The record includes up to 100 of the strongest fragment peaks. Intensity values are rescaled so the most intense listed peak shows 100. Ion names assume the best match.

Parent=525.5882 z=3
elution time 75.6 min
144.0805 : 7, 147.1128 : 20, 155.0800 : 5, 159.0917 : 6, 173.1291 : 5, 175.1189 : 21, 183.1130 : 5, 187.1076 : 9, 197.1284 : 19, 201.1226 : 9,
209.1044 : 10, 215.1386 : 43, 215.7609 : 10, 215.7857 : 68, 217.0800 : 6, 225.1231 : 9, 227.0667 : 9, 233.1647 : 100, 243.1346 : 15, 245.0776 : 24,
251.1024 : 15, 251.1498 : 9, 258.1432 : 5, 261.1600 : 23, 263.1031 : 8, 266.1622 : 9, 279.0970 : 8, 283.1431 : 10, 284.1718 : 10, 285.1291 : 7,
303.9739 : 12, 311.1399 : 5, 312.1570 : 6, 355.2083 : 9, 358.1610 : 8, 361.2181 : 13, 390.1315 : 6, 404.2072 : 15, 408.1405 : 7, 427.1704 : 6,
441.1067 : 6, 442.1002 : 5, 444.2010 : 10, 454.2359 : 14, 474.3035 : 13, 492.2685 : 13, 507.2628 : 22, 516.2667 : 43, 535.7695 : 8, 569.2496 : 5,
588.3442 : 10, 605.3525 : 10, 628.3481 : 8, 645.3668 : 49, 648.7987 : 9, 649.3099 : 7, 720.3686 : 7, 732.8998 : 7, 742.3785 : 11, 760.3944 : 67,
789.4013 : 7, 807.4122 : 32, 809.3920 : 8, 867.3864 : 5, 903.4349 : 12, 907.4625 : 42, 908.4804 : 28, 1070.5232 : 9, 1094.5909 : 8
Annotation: 175.1189 [y1], 233.1647 [a2], 261.1600 [b2], 358.1610 [internal LED], 361.2181 [y2], 390.1315 [internal EDY-H2O], 408.1405 [internal EDY], 454.2359 [y7(2+)], 474.3035 [y3], 535.7695 [y8(2+)], 588.3442 [y4], 645.3668 [y5], 648.7987 [y10-H2O(2+)], 742.3785 [y6-H2O], 760.3944 [y6], 907.4625 [y7], 1070.5232 [y8]
Possible peptides: {"FLEDYFDGNLK(+58.01)R": "moderate"}
Observed mass: 1573.743 Da

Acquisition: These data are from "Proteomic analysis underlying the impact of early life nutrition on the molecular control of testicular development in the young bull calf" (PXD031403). Source species: Bos taurus. The sample: material: testes parenchyma. enzyme=trypsin. Spectra were acquired by HCD fragmentation; the instrument was Q Exactive.